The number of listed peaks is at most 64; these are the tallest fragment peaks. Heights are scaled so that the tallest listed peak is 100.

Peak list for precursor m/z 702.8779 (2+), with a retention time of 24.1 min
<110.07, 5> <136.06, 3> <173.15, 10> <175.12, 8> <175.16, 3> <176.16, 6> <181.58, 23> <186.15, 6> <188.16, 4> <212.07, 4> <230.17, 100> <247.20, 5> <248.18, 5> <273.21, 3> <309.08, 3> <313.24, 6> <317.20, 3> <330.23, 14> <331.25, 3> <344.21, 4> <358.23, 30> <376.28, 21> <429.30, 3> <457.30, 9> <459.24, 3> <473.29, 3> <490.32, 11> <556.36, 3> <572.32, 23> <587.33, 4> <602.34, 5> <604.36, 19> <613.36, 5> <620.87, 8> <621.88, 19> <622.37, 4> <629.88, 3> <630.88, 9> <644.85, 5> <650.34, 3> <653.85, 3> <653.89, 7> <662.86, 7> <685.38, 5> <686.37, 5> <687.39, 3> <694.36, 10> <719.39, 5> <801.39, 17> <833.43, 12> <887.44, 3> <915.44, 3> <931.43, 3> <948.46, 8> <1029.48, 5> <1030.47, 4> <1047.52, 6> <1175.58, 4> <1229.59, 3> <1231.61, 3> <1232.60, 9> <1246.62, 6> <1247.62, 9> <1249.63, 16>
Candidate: [TMT6plex]-QVDNDNNK[TMT6plex], 0.99
Chemical formula: C52[13C]8H99N15[15N]2O21
Precursor mass error: +0.1 ppm
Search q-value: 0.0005
From protein: KHDC4/BBP-like KH-domain type I domain-containing protein (PF3D7_0510100, Q8I403)
Position in protein: 1553-1560
Taxon: Plasmodium falciparum
Neutral mass: 1403.741 Da
Order taken from the database: none
Peak labels:
<110.07, 5>[unknown] <136.06, 3>[unknown] <173.15, 10>[unknown] <175.12, 8>[unknown] <175.16, 3>[unknown] <176.16, 6>[unknown] <181.58, 23>[unknown] <186.15, 6>[unknown] <188.16, 4>[unknown] <212.07, 4>[unknown] <230.17, 100>[intact tag] <247.20, 5>[unknown] <248.18, 5>[unknown] <273.21, 3>[unknown] <309.08, 3>[unknown] <313.24, 6>[unknown] <317.20, 3>[unknown] <330.23, 14>[a1] <331.25, 3>[unknown] <344.21, 4>[unknown] <358.23, 30>[b1] <376.28, 21>[y1] <429.30, 3>[a2] <457.30, 9>[b2] <459.24, 3>[unknown] <473.29, 3>[y2-NH3] <490.32, 11>[y2] <556.36, 3>[unknown] <572.32, 23>[b3] <587.33, 4>[y3-NH3] <602.34, 5>[unknown] <604.36, 19>[y3] <613.36, 5>[unknown] <620.87, 8>[unknown] <621.88, 19>[unknown] <622.37, 4>[unknown] <629.88, 3>[unknown] <630.88, 9>[unknown] <644.85, 5>[unknown] <650.34, 3>[unknown] <653.85, 3>[unknown] <653.89, 7>[unknown] <662.86, 7>[unknown] <685.38, 5>[unknown] <686.37, 5>[b4] <687.39, 3>[unknown] <694.36, 10>[p-NH3++] <719.39, 5>[y4] <801.39, 17>[b5] <833.43, 12>[y5] <887.44, 3>[a6] <915.44, 3>[b6] <931.43, 3>[y6-NH3] <948.46, 8>[y6] <1029.48, 5>[b7] <1030.47, 4>[unknown] <1047.52, 6>[y7] <1175.58, 4>[unknown] <1229.59, 3>[unknown] <1231.61, 3>[unknown] <1232.60, 9>[unknown] <1246.62, 6>[unknown] <1247.62, 9>[unknown] <1249.63, 16>[unknown]

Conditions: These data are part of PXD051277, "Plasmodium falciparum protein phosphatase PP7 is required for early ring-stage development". The sample material stems from Plasmodium falciparum 3D7. Conditions of this sample: strain: 3D7 DiCre PP7-HA:loxP; material: schizonts (saponin-lysed parasite pellet); medium: RPMI 1640 with Albumax II in human erythrocytes; extract: SMOAC phosphopeptide enrichment, basic reversed-phase fractionation; tmt channels: vehicle (DMSO) vs rapamycin-induced PP7 disruption, 5 each; fraction: fraction 4. enzyme=trypsin. Which instrument and fragmentation? Orbitrap Eclipse and HCD.